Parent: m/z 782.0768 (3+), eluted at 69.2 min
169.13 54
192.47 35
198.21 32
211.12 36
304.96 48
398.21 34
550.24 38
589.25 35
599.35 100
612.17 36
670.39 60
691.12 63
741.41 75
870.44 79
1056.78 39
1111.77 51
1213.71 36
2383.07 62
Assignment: GASIYDVPDGGVPVYIAAGGPAVAK
Confidence: 60%
Labelled peaks:
599.35	y7
670.39	y8 +A
741.41	y9 +A
1213.71	y13
589.25	b6-H2O

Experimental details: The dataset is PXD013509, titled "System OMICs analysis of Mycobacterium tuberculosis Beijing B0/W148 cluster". Sample species: Mycobacterium tuberculosis. Sample details: material: cells; medium: Middlebrook 7H9 with OADC; extract: whole-cell lysate, in-gel trypsin digest. Digestion: trypsin. The instrument was Q Exactive.